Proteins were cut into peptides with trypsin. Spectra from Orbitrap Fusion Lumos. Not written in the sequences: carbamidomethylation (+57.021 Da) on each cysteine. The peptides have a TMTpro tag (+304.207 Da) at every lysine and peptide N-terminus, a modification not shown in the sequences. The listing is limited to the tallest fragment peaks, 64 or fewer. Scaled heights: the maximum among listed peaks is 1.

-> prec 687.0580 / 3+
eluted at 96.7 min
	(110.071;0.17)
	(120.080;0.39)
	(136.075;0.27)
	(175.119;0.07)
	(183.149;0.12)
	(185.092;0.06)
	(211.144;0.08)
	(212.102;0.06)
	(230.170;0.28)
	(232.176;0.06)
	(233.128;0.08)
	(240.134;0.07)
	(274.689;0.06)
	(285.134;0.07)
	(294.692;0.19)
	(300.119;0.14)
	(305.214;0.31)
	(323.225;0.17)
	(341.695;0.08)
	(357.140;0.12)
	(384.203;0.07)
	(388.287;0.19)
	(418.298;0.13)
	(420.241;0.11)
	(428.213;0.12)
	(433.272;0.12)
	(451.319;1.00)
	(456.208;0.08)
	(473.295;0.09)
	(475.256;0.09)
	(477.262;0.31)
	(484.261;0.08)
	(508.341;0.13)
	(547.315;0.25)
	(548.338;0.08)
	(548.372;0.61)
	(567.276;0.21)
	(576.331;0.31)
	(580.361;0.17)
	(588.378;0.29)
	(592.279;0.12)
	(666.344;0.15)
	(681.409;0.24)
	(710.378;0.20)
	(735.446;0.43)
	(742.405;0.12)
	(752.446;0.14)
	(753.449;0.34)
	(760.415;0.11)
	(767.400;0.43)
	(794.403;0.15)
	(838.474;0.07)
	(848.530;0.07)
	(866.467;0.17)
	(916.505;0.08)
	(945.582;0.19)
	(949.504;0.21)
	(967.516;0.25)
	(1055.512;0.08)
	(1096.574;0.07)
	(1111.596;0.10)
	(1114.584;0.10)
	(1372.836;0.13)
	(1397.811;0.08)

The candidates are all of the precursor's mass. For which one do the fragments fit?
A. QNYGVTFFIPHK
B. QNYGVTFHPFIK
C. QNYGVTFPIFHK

Option C. Matched fragment ions of the b and y series: 12 for A, 10 for B and 14 for C.

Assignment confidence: 99%
Labelled peaks:
y1+ 451.32
y2+ 588.38
y2++ 294.69
y3+ 735.45
y4+ 848.53
y5+ 945.58
y5++ 473.30
b1+ 433.27
b2+ 547.32
b3+ 710.38
b4+ 767.40
b5+ 866.47
b6+ 967.52
b7+ 1114.58
b6-H2O+ 949.50
b7-H2O+ 1096.57
a5+ 838.47
internal PI-CO 183.15
internal PI 211.14
internal FH 285.13
imm. H 110.07
imm. F 120.08
imm. Y 136.08
intact tag 305.21